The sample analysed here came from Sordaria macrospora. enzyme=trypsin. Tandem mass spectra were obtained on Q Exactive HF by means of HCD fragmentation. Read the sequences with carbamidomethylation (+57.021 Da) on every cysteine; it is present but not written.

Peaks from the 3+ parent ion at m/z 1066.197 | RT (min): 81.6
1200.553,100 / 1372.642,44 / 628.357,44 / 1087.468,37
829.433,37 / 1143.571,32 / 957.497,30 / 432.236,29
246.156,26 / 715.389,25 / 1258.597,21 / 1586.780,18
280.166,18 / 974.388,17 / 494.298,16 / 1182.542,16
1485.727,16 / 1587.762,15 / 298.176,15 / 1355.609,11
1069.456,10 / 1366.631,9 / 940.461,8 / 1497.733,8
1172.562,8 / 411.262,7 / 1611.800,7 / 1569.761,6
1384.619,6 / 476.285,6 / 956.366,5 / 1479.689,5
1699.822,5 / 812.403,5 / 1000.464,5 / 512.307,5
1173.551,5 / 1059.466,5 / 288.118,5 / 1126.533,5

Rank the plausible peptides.
EASEAFSHDLLPSLLTLNDWQNSPVWAR
ID confidence: confident

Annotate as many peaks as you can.
y2 = 246.156, y3 = 432.236, y5 = 628.357, y6 = 715.389, y7 = 829.433, y8 = 957.497, y9 = 1143.571, y10 = 1258.597, y11 = 1372.642, y12 = 1485.727, y13 = 1586.780, b3 = 288.118, b9 = 974.388, b10 = 1087.468, b11 = 1200.553, b14 = 1497.733, y7-17 = 812.403, y8-17 = 940.461, y11-17 = 1355.609, b10-18 = 1069.456, b11-18 = 1182.542, b13-18 = 1366.631, a11 = 1172.562, int LPS-18 = 280.166, int LPS = 298.176, int LLPS = 411.262, int PSLLT = 512.307

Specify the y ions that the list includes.
y2, y3, y5, y6, y7, y8, y9, y10, y11, y12 and y13.

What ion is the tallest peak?
m/z 1200.553: b11, the first 11 residues (EASEAFSHDLL), charge 1+.